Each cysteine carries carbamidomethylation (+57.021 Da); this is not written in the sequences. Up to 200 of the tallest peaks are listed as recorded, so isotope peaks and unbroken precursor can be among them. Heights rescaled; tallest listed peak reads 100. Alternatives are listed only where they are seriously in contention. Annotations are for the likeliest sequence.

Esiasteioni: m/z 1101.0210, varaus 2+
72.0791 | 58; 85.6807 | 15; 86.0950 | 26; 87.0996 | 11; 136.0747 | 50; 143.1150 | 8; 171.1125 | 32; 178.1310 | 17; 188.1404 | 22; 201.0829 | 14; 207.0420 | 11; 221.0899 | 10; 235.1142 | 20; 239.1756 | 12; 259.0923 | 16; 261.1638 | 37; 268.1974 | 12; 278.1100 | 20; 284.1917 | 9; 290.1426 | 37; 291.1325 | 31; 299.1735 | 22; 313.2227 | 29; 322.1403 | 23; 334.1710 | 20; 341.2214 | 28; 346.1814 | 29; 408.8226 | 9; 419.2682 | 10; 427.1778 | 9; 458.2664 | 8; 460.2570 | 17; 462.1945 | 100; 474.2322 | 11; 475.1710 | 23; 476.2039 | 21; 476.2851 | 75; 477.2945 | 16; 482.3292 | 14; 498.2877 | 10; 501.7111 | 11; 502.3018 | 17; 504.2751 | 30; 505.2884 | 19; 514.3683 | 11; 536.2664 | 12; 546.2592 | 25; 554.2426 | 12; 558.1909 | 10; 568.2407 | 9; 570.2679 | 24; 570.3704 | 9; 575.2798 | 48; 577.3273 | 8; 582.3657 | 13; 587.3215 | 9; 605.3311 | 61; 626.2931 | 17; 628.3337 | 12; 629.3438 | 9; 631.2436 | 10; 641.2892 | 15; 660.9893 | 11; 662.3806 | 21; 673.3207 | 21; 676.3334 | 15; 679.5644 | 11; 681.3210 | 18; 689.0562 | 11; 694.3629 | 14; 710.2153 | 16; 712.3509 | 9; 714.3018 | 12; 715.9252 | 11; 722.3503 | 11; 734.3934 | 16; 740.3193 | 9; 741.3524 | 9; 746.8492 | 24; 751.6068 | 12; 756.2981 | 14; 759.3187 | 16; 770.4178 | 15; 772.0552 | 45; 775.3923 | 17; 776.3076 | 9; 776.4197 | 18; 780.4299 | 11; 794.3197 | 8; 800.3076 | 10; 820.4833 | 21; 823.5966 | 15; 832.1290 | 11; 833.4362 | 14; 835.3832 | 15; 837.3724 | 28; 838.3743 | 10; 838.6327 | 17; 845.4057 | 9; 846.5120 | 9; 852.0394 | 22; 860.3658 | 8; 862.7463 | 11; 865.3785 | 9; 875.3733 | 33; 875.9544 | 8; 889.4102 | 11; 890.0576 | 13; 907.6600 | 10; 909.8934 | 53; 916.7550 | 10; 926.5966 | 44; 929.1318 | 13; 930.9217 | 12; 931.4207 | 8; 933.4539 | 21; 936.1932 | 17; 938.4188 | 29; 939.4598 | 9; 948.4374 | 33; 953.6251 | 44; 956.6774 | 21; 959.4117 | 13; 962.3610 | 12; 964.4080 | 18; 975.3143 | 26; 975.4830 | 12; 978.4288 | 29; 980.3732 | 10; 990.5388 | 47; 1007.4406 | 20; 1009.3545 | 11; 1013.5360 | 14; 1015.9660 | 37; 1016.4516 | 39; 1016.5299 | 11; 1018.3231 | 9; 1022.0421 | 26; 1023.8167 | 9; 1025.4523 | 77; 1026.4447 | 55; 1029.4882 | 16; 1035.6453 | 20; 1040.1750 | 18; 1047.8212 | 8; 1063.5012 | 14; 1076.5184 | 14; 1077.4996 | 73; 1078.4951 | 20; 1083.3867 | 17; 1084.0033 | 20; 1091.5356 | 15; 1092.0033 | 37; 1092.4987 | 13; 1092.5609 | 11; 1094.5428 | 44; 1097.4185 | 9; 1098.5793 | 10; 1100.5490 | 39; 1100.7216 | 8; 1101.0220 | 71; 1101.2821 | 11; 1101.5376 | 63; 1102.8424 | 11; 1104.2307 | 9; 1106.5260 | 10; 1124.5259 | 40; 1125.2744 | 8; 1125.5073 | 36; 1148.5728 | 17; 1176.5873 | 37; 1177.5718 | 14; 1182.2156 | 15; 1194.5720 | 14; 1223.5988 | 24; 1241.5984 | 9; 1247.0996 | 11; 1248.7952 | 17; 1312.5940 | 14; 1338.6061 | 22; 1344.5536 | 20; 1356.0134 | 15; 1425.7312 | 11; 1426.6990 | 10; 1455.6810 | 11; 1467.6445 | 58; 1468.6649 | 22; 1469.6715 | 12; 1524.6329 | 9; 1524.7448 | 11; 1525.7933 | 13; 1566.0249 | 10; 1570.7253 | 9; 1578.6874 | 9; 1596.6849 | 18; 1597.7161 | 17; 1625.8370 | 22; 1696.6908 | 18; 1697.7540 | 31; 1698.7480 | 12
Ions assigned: 290.1426 is y(2) | 462.1945 is y(4) | 575.2798 is y(5) | 722.3503 is y(6) | 837.3724 is y(7) | 938.4188 is y(8) | 1025.4523 is y(9) | 1124.5259 is y(10) | 1223.5988 is y(11) | 1338.6061 is y(12) | 1467.6445 is y(13) | 1596.6849 is y(14) | 1697.7540 is y(15) | 930.9217 is y(16)++ | 959.4117 is y(17)++ | 1015.9660 is y(18)++ | 171.1125 is b(2) | 284.1917 is b(3) | 341.2214 is b(4) | 504.2751 is b(5) | 605.3311 is b(6) | 978.4288 is b(9) | 1077.4996 is b(10) | 1176.5873 is b(11) | 1007.4406 is y(9)-H2O | 1106.5260 is y(10)-H2O | 554.2426 is y(10)-NH3++ | 1578.6874 is y(14)-H2O | 1063.5012 is y(19)-H2O++ | 587.3215 is b(6)-H2O | 845.4057 is b(8)-H2O | 143.1150 is a(2) | 313.2227 is a(4) | 476.2851 is a(5) | 1092.0033 is precursor-H2O++ | 322.1403 is internal GYT | 72.0791 is immonium V | 86.0950 is immonium L/I | 136.0747 is immonium Y | 838.3743 is y(7) iso1 | 931.4207 is y(16)++ iso1 | 1078.4951 is b(10) iso1 | 1092.4987 is precursor-H2O++ iso1 | 1698.7480 is y(15) iso1
Likeliest peptide: GILGYTEEDVVSTDFIGDS(+27.99)R (0.90)
PTMs: formylation on S19; Elemental formula: C95H145N23O37; Theoretical neutral mass: 2200.0172 Da; Mass error: +4.7 ppm; Backbone bonds with an ion: 16 of 19; Precursor neutral mass: 2200.027 Da; Residues the ladder does not order: G1-I2, G17-D18, S19-R20

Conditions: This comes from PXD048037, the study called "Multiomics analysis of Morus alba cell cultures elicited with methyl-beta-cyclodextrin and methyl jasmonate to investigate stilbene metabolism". Sample source (organism): Morus alba. Experimental condition: material: suspension culture cells; extract: total protein, phenol extraction, tryptic digest. Digestion protease: trypsin. Instrument and fragmentation method: 6550 iFunnel Q-TOF LC/MS, CID.